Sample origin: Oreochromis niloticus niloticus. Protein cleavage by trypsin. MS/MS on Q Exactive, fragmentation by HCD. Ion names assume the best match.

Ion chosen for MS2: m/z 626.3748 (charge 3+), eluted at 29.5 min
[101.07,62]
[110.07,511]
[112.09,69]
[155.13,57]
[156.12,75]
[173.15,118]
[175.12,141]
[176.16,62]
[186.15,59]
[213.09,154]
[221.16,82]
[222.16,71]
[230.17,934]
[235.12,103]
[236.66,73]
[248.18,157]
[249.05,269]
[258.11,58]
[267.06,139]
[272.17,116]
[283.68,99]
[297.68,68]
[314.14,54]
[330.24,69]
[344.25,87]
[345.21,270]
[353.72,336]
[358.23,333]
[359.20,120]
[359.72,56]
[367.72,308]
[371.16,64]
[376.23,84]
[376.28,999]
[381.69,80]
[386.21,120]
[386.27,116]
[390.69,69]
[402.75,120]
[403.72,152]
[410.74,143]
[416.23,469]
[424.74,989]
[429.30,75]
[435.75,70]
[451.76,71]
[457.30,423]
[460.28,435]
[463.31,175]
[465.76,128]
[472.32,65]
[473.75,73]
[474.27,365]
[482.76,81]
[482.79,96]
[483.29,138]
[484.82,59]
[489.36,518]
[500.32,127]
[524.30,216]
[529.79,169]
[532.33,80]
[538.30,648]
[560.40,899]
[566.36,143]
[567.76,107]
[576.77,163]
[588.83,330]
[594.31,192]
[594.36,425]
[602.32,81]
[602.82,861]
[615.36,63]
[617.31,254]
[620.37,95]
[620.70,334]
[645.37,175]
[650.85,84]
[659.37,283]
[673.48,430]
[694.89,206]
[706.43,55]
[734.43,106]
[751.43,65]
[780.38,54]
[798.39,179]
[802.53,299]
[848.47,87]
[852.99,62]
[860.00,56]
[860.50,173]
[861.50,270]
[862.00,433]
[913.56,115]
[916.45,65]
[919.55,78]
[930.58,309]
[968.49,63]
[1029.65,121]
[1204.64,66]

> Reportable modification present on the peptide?
Yes. Reportable: a TMT 6/10/11-plex tag on the N-terminus and a TMT 6/10/11-plex tag on K12.

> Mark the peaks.
376.28 y(1) +K(tmt), 489.36 y(2) +L, 560.40 y(3) +A, 673.48 y(4) +I, 802.53 y(5) +E, 930.58 y(6) +Q, 1029.65 y(7) +V, 386.27 b(1) +(tmt)-R, 500.32 b(2) +N, 734.43 b(4) +PH, 367.72 b(4)(2+), 848.47 b(5) +N, 424.74 b(5)(2+), 474.27 b(6)(2+) +V, 538.30 b(7)(2+) +Q, 1204.64 b(8) +E, 602.82 b(8)(2+), 659.37 b(9)(2+) +I, 694.89 b(10)(2+) +A, 751.43 b(11)(2+) +L, 913.56 y(6)-NH3, 483.29 b(2)-NH3, 359.20 b(4)-NH3(2+), 416.23 b(5)-NH3(2+), 465.76 b(6)-NH3(2+), 529.79 b(7)-NH3(2+), 594.31 b(8)-NH3(2+), 650.85 b(9)-NH3(2+), 472.32 a(2), 706.43 a(4), 620.37 parent-H2O(3+), 620.70 parent-NH3(3+), 235.12 int PH, 258.11 int QE, 101.07 imm Q, 110.07 imm H, 112.09 imm R-NH3, 230.17 tag ion

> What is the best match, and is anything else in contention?
(tmt)-RNPHNVQEIALK(tmt)
Confidence: 99%

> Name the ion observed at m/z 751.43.
What appears at m/z 751.43 is b(11)(2+), namely the first 11 residues (RNPHNVQEIAL), charge 2+.

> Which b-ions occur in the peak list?
b1, b2, b4, b5, b6, b7, b8, b9, b10 and b11.